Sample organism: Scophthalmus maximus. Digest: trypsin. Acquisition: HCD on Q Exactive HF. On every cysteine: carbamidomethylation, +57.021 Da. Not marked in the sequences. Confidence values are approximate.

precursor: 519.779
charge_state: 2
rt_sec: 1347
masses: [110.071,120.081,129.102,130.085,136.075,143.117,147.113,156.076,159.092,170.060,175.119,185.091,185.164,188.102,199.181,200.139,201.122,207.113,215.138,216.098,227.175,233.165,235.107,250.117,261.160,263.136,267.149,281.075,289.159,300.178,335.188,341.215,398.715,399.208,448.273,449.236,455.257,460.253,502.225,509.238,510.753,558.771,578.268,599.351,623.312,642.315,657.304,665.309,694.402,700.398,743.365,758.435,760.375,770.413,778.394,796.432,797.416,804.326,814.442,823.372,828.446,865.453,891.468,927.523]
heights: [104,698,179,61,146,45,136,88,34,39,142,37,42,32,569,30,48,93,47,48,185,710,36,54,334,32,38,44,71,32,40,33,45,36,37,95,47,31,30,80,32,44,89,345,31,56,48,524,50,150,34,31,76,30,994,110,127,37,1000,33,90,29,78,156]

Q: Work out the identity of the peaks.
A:
120.081,immonium F
129.102,y1-H2O
130.085,y1-NH3
147.113,y1
199.181,int(LL-CO)
200.139,y2-H2O
201.122,y2-NH3
216.098,int(GSA)
227.175,int(LL)
233.165,a2
261.160,b2
449.236,y5
665.309,y7
760.375,y8-H2O
778.394,y8
891.468,y9

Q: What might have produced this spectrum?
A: FLLSESGSAK (near certain, 99%)

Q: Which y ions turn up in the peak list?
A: y1, y5, y7, y8 and y9.

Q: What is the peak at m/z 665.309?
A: The identity of the m/z 665.309 peak is y7: the last 7 residues (SESGSAK), charge 1+.